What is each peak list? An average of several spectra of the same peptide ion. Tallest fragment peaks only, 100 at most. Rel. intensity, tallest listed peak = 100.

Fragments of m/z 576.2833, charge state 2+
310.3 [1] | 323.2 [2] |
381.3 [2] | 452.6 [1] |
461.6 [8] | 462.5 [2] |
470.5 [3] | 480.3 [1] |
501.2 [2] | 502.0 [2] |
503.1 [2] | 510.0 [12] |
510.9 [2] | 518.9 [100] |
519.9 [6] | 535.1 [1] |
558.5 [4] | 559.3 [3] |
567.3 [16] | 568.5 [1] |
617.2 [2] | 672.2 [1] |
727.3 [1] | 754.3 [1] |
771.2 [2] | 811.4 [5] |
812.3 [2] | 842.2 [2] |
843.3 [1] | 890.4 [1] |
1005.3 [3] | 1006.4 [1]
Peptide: DPQGHHVAYK (prob. 99%)
Modifications: none; Formula: C51H74N16O15; Calculated mass: 1150.5520 Da; Matched intensity: 76%; Backbone bonds with an ion: 7 of 9; Order not shown by the fragments: P2-Q3, G4-H5
Annotated peaks:
y3: 381.3
y8-NH3²⁺ or y8-H2O²⁺: 461.6
b9²⁺: 503.1
y9²⁺: 518.9
prec-H2O²⁺: 567.3
y5: 617.2
b6: 672.2
b7: 771.2
y7: 811.4
y7 isotope: 812.3
b8: 842.2
b8 isotope: 843.3
b9: 1005.3
b9 isotope: 1006.4

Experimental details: Source species: Escherichia coli. Fragment ions were generated by CID. Fragment masses are of low resolution, good to about 0.5 m/z.